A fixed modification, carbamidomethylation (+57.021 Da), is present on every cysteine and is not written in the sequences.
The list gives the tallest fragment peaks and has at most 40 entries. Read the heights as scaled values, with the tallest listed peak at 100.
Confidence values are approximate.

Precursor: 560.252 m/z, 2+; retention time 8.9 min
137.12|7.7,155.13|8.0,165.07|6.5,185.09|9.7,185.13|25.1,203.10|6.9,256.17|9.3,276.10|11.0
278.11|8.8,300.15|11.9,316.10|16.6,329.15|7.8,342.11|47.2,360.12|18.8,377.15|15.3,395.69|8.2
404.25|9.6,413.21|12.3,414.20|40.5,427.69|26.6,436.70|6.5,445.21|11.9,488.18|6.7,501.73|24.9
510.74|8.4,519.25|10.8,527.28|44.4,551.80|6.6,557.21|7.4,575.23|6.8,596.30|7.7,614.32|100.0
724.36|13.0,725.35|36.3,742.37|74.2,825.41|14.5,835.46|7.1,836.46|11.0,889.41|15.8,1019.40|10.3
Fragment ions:
185.13,y1
203.10,a2
276.10,int(M[Oxidation]Q)
300.15,y2
360.12,b3-H2O
377.15,int(TM[Oxidation]Q)
413.21,y7-CH4SO²⁺
414.20,y3
436.70,y7-NH3²⁺
445.21,y7²⁺
488.18,b4-H2O
527.28,y4
596.30,y5-H2O
614.32,y5
724.36,y6-H2O
725.35,y6-NH3
742.37,y6
825.41,y7-CH4SO
889.41,y7
ID: ETM[Oxidation]QSLNDR[Label:13C(6)15N(4)]
ID confidence: 99%
Not ruled out: -
PTMs: oxidation on M3 and a heavy SILAC label on R9; Elemental formula: C36[13C]6H72N10[15N]4O19S; Theoretical neutral mass: 1118.4902 Da; Explained intensity: 65%; Backbone bonds with an ion: 7 of 8; Measured neutral mass: 1118.489 Da

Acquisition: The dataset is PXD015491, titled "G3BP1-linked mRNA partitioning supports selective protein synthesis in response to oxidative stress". Species: Homo sapiens. Proteins were digested with trypsin. Mass spectrometer: Orbitrap Fusion Lumos. Fragmentation method: HCD.